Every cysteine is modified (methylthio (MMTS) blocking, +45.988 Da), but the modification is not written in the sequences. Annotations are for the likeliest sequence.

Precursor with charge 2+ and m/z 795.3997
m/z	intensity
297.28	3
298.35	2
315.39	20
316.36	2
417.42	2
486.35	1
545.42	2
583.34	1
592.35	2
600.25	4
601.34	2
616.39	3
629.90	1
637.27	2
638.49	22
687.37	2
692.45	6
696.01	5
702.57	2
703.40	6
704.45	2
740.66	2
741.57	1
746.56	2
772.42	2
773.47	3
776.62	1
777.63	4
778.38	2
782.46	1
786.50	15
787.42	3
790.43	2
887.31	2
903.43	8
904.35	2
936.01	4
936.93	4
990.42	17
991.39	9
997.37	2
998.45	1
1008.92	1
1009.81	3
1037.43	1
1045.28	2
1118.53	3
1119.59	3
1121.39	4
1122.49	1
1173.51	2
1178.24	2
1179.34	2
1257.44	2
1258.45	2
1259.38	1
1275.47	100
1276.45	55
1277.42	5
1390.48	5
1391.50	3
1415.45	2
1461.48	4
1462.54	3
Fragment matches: b3-H2O (297.28); b3 (315.39); b6 (600.25); b6 13C (601.34); y5 (616.39); y12++ (638.49); b7 (687.37); y13++ (696.01); y6 (703.40); y6 13C (704.45); parent-H2O++ (786.50); y7 (790.43); y8 (903.43); y8 13C (904.35); y9 (990.42); y9 13C (991.39); y10 (1121.39); y10 13C (1122.49); y12-H2O (1257.44); y12 (1275.47); y12 13C (1276.45); y13 (1390.48); y13 13C (1391.50); b14 (1415.45); y14 (1461.48); y14 13C (1462.54)
Sequences that fit:
* KADPGMSLSSAQLER (0.99)
PTMs: none
Molecular formula: C65H112N20O24S
Theoretical neutral mass: 1588.7879 Da
Share of listed intensity explained: 78%
Protein match: Troponin T (BEMITA_LOCUS5812, A0A9P0C9B1)
Residues whose order the peaks leave open: P4-G5, A11-E14

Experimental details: The analysed material came from Bemisia tabaci. Conditions of this sample: material: whole adult insects; medium: cotton seedlings. The proteins were cleaved with trypsin. Which instrument? LTQ Orbitrap Velos. The fragment scans are low resolution (about ±0.5 m/z).